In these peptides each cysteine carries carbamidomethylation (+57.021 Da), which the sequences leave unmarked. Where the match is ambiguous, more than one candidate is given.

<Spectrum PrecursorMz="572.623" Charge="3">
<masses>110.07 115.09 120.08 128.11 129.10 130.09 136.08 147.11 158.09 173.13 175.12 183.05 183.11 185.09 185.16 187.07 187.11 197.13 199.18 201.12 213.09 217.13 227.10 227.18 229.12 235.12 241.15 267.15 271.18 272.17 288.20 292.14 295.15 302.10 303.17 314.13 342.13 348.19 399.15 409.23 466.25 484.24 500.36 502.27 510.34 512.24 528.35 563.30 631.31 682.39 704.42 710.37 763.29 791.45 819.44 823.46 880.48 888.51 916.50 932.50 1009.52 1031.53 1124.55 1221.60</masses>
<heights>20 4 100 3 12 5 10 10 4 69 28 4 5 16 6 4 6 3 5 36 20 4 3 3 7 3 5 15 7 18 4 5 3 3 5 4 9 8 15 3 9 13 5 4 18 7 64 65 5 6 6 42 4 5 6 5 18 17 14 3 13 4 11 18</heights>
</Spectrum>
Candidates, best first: {"SLFFPDEGIFPGHPR": 0.99}
Modified residues: none | Intensity explained: 67% | Bond coverage: 13 of 14 | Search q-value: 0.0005 | Observed mass: 1714.847 Da | Residues the ladder does not order: S1-L2
Peaks accounted for:
mz,ion
120.08,Imm-F
173.13,a2
563.30,y5
710.37,y6
201.12,b2
175.12,y1
110.07,Imm-H
213.09,int. PD
272.17,y2
880.48,y8
1221.60,y11
185.09,int. PD-CO
267.15,int. FF-CO
399.15,int. PDEG
1009.52,y9
1124.55,y10
342.13,int. PDE
466.25,y4
348.19,b3
512.24,int. PDEGI
823.46,y7
183.11,b2-H2O
292.14,int. PGH
158.09,y1-NH3
187.07,int. EG
302.10,int. DEG
235.12,int. HP
295.15,int. FF
409.23,y3

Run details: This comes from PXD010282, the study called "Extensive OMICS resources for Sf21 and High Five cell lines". Species in the dataset: Spodoptera frugiperda and Trichoplusia ni. Proteolysis was carried out with trypsin. Fragments with a clear isotope pattern were recalculated as singly charged ions.